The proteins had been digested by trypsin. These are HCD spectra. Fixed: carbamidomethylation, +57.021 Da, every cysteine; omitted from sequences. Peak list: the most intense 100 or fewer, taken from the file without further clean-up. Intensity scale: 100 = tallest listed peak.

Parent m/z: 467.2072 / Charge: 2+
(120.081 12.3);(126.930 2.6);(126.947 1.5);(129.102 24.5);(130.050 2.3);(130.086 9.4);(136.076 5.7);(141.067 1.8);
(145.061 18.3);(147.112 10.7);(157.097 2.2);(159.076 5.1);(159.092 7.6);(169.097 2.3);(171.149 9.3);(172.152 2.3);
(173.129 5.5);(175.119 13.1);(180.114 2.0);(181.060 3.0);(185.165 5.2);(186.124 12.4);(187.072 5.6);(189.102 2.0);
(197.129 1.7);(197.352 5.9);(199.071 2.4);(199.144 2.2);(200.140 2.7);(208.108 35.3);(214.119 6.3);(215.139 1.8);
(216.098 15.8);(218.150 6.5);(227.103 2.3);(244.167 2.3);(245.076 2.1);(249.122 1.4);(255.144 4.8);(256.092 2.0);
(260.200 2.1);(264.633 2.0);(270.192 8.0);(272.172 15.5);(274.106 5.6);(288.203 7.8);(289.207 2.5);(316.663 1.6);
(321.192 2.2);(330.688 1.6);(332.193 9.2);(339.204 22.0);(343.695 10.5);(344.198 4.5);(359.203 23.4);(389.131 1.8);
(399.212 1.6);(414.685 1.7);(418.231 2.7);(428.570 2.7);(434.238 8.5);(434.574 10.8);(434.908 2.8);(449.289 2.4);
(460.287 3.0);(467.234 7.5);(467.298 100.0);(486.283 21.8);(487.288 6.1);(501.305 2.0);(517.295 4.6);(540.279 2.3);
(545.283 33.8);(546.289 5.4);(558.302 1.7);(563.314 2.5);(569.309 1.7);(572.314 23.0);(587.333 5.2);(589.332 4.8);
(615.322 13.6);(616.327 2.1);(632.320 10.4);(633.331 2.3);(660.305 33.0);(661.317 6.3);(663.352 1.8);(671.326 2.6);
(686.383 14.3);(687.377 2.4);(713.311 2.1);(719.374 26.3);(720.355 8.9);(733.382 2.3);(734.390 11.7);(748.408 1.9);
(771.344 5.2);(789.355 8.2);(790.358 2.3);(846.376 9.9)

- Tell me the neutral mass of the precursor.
  932.400 Da, i.e. (m/z − 1.00728) × 2.

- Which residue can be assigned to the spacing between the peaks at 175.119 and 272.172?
  The observed gap, 97.053, agrees with the residue mass of proline (P), 97.053.

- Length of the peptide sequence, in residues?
  8 residues in total.

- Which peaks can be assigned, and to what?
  [(175.119, "y1+ +R"), (272.172, "y2+ +P"), (359.203, "y3+ +S"), (545.283, "y4+ +W"), (660.305, "y5+ +D"), (789.355, "y6+ +E"), (846.376, "y7+ +G"), (145.061, "b2+ +SG"), (274.106, "b3+ +E"), (389.131, "b4+ +D"), (255.144, "y2-NH3+"), (264.633, "y4-NH3++"), (771.344, "y6-H2O+"), (414.685, "y7-H2O++"), (256.092, "b3-H2O+"), (159.092, "imm W"), (546.289, "y4+ iso1"), (790.358, "y6+ iso1")]

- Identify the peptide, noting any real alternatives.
  SGEDWSPR 99%